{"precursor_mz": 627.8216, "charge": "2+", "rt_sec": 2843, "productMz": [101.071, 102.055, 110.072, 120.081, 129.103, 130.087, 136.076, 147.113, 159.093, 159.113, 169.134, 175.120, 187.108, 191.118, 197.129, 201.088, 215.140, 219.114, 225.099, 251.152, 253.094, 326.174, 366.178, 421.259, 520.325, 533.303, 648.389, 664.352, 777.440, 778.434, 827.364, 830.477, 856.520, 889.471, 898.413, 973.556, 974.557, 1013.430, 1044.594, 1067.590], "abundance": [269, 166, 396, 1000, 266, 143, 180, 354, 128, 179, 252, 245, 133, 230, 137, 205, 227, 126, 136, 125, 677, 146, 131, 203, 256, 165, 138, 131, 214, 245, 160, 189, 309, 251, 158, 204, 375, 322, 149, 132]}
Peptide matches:
1. DHISMAGPWLK [40%]
Precursor neutral mass: 1253.629 Da
Annotated peaks:
- 110.072: immonium H
- 129.103: y1-H2O
- 130.087: y1-NH3
- 147.113: y1
- 159.093: immonium W
- 225.099: a2
- 253.094: b2
- 366.178: b3
- 889.471: y8

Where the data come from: The sample originates from Saccharomyces cerevisiae. Conditions of this sample: material: mitochondria; genotype: wild type; method: Orbitrap Exploris 480, DDA positive mode. Protease: trypsin. The technique used to fragment the peptides was HCD.